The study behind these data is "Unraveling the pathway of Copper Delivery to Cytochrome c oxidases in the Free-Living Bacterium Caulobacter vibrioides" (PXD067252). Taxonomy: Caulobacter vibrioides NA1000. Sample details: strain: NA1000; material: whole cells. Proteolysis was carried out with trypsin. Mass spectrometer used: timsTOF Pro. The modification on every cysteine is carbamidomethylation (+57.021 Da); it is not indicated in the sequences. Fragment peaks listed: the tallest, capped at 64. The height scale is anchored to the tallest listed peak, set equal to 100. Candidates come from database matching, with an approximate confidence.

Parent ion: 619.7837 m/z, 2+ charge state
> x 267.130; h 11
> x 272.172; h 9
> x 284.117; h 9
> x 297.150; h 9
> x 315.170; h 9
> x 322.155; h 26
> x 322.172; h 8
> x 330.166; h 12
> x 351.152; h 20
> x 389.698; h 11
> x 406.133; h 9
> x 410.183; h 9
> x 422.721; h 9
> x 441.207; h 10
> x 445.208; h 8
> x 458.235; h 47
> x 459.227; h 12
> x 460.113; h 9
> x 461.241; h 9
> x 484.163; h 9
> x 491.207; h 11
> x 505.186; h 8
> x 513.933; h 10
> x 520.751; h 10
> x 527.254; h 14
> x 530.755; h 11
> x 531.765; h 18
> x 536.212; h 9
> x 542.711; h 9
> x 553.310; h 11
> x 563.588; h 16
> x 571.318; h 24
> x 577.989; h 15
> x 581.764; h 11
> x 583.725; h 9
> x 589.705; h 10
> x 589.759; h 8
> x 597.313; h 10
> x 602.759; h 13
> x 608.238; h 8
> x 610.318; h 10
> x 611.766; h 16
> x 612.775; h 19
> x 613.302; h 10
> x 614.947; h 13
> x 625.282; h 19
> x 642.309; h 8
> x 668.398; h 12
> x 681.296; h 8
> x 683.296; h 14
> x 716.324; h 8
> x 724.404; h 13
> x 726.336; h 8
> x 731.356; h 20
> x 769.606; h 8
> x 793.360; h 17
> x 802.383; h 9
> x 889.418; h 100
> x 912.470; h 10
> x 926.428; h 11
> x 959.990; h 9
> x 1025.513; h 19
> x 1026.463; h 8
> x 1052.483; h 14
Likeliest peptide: WYSACLPGER
ID confidence: 99%
Mass error: -1.7 ppm; Explained intensity: 31%; Bonds covered: 6 of 9; Observed mass: 1237.553 Da
Annotated peaks:
mz,ion
322.155,a2
441.207,y4-NH3
445.208,y8^2
458.235,y4
553.310,y5-H2O
571.318,y5
731.356,y6
802.383,y7
889.418,y8
1052.483,y9